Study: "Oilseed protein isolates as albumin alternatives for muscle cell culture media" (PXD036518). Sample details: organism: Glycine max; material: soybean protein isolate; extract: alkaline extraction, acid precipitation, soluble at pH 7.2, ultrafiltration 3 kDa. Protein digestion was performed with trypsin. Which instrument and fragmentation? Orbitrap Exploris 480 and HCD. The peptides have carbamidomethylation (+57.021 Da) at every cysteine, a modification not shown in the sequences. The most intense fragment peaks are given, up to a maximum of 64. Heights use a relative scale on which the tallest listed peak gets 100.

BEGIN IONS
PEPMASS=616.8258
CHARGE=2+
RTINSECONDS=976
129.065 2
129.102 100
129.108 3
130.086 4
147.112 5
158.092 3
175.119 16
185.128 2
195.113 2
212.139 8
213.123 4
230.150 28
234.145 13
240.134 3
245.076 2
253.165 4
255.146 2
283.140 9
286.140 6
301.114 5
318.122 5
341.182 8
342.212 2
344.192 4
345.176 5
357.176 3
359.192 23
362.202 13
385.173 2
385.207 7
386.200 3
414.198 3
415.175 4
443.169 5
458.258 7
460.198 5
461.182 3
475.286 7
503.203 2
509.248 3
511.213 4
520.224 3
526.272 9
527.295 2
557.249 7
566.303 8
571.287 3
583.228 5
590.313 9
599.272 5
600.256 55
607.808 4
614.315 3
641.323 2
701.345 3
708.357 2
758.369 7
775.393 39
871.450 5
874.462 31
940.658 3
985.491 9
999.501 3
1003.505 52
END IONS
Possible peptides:
1) TKEVGQDIQSK [99%]
PTMs: none
Chemical formula: C51H89N15O20
Theoretical neutral mass: 1231.6408 Da
Error: -3.1 ppm
Backbone bonds with an ion: 9 of 10
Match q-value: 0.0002
Neutral mass: 1231.637 Da
Explained peaks: 129.102 y1-18 | 1003.505 y9 | 775.393 y7 | 874.462 y8 | 230.150 b2 | 359.192 b3 | 362.202 y3 | 234.145 y2 | 985.491 y9-18 | 590.313 y5 | 341.182 b3-18 | 212.139 b2-18 | 566.303 y10^2 | 458.258 b4 | 758.369 b7 | 475.286 y4 | 286.140 EVG internal | 147.112 y1 | 301.114 GQD internal | 345.176 y3-17 | 871.450 b8 | 344.192 y3-18 | 213.123 b2-17 | 130.086 y1-17 | 357.176 QDI internal | 701.345 y6-17 | 414.198 EVGQ internal | 999.501 b9